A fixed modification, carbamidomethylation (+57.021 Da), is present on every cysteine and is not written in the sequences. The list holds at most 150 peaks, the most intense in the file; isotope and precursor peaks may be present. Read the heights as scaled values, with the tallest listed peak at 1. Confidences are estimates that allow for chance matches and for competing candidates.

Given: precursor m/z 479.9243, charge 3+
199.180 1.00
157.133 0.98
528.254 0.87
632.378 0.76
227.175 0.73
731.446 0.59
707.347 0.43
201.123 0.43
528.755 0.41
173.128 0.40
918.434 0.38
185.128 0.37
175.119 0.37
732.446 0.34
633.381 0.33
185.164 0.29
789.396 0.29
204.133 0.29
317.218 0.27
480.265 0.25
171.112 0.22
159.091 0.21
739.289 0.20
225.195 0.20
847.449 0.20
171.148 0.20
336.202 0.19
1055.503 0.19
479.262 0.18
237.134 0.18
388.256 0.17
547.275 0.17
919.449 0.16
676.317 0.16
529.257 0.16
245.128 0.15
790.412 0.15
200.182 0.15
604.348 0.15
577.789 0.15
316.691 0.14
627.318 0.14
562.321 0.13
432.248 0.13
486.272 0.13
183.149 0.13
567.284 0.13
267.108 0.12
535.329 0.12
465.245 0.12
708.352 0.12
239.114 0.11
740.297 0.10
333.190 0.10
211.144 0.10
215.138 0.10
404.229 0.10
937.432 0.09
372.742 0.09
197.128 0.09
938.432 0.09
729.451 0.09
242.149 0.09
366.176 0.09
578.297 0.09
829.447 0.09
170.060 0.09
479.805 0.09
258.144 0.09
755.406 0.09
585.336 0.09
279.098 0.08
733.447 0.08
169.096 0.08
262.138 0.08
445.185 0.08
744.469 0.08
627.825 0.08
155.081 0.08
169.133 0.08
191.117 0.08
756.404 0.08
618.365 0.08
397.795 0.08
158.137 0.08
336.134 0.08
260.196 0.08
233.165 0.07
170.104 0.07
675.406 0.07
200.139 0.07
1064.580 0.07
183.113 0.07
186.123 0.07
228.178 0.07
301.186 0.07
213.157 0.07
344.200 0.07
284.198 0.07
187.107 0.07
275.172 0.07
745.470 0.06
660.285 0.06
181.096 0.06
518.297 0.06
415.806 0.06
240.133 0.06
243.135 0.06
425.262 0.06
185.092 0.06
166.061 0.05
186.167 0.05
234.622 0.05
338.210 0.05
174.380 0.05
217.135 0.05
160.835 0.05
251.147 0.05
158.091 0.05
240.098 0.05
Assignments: 204.133 (y2) | 317.218 (y3) | 432.248 (y4) | 547.275 (y5) | 676.317 (y6) | 789.396 (y7) | 918.434 (y8) | 1055.503 (y9) | 528.254 (y9++) | 577.789 (y10++) | 627.318 (y11++) | 185.128 (b2) | 284.198 (b3) | 186.123 (y2-H2O) | 187.107 (y2-NH3) | 157.133 (a2) | 336.202 (int. VVH) | 366.176 (int. VHE) | 465.245 (int. VVHE) | 479.262 (int. VHEL) | 158.137 (a2 iso1) | 528.755 (y9++ iso1) | 529.257 (y9++ iso2) | 627.825 (y11++ iso1)
Candidate sequences: {"ALVVHELEDDLGK": 0.99}
Mods: none
Monoisotopic mass: 1436.7511 Da
Precursor mass error: -0.0 ppm
Explained intensity: 30%
Bond coverage: 10 of 12
Observed mass: 1436.751 Da
Order not shown by the fragments: A1-L2, G12-K13

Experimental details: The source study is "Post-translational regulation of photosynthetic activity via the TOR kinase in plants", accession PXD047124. Source organism: Nicotiana benthamiana. Sample details: material: leaf; treatment: biotin labelling; time: 30 min; extract: streptavidin enrichment of biotinylated proteins. Proteolysis: trypsin. The spectra come from Q Exactive, and fragmentation was by HCD.